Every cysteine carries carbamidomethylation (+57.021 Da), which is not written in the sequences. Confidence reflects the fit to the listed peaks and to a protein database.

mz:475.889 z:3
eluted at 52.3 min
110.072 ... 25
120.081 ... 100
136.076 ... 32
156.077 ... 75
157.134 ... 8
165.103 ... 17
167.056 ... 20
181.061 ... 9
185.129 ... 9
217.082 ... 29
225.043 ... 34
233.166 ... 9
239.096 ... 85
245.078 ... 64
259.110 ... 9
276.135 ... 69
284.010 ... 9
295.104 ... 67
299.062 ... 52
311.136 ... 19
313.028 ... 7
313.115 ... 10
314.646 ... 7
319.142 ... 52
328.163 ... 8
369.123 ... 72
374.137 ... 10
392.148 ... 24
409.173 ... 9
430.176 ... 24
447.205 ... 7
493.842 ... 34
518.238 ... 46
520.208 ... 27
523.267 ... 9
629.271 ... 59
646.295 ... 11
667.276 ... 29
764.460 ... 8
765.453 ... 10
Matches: {"DEFQFLQAQYH": "secure, 99%"}
Elemental formula: C66H88N16O20; Protein: Transducin-like enhancer protein 3 (TLE3, Q04726); Position in protein: 31-41
Annotation: 156.077 = y1; 319.142 = y2; 447.205 = y3; 518.238 = y4; 646.295 = y5; 245.078 = b2; 392.148 = b3; 520.208 = b4; 667.276 = b5; 430.176 = y3-NH3; 629.271 = y5-NH3; 374.137 = b3-H2O; 217.082 = a2; 276.135 = int. FQ; 328.163 = int. QAQ; 110.072 = Imm-H; 120.081 = Imm-F; 136.076 = Imm-Y

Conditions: Sample origin: Homo sapiens. Fragmentation used: HCD.